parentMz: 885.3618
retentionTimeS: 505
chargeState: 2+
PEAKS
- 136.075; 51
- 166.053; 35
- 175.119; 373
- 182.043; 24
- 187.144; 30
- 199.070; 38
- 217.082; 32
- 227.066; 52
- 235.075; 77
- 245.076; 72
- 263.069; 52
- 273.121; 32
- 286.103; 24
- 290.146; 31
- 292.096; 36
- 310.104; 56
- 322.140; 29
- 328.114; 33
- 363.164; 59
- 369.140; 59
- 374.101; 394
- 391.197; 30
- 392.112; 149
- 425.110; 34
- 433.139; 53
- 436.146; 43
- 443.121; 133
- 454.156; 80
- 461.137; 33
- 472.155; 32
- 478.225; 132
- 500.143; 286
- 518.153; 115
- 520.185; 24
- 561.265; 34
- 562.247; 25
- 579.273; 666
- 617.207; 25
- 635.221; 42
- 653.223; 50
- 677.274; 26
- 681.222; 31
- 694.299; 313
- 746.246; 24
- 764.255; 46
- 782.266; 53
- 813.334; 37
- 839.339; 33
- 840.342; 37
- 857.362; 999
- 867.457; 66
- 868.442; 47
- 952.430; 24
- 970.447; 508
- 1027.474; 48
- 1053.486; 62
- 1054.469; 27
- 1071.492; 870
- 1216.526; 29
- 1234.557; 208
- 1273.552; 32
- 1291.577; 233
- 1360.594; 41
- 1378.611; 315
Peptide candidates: {"EDM[Oxidation]SGYTIYDTSTDR": "99%"}
Theoretical neutral mass: 1768.7098 Da
Matched intensity: 81%
Backbone bonds with an ion: 13 of 14
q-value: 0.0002
Observed mass: 1768.709 Da
Matched peaks:
* 857.362 = y7
* 1071.492 = y9
* 579.273 = y5
* 970.447 = y8
* 374.101 = b3-H2O
* 175.119 = y1
* 1378.611 = y12
* 694.299 = y6
* 1291.577 = y11
* 1234.557 = y10
* 392.112 = b3
* 478.225 = y4
* 518.153 = b5-H2O
* 235.075 = M[Oxidation]S internal
* 245.076 = b2
* 1053.486 = y9-H2O
* 782.266 = b7-H2O
* 227.066 = b2-H2O
* 263.069 = DM[Oxidation] internal
* 136.075 = Y immonium
* 1360.594 = y12-H2O
* 840.342 = y7-NH3
* 292.096 = M[Oxidation]SG internal
* 561.265 = y5-H2O
* 461.137 = b4-H2O
* 328.114 = b3-CH4SO
* 217.082 = a2
* 273.121 = y2-NH3
* 681.222 = b6-H2O
* 290.146 = y2
* 391.197 = y3
* 322.140 = GYT internal
* 1054.469 = y9-NH3
* 677.274 = y6-NH3
* 562.247 = y5-NH3
* 952.430 = y8-H2O

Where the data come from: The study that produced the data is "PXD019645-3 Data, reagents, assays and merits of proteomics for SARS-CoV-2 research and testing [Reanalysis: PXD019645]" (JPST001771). Sample conditions: material: cells. Proteins were cut into peptides with trypsin. Mass spectrometer: Orbitrap Fusion Lumos.